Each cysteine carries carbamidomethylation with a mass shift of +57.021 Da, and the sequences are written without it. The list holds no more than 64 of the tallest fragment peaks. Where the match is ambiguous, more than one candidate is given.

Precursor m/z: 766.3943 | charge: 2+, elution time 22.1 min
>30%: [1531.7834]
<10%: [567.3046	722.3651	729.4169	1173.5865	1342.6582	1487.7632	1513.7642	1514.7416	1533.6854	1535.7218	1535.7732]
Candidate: ATPEGARDYLVPSR, tentative
Precursor neutral mass: 1530.774 Da
Interpreted peaks:
1531.7834: precursor+
1342.6582: y12-NH3+
1173.5865: b11+
722.3651: y13-NH3++
567.3046: y10++

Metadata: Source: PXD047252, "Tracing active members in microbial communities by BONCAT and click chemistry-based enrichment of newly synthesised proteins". The study covers Saccharomyces cerevisiae and Escherichia coli str. K-12 substr. W3110. The study develops a workflow to enrich newly synthesised proteins labelled by BONCAT (azidohomoalanine) using click chemistry and streptavidin affinity capture for metaproteomics. It was tested on a mixture of AHA-labelled E. coli shifted from glucose to lactose and unlabelled yeast. It was then applied to a laboratory biogas reactor community shifted from glucose to ethanol. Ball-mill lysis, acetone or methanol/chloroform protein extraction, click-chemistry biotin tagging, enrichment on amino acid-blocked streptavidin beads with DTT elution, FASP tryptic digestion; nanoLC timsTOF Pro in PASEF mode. Experimental condition: extract: newly synthesised protein eluate (amino acid-blocked streptavidin beads). The peptides come from proteins digested with trypsin. Tandem mass spectra were obtained on Bruker Daltonics timsTOF series.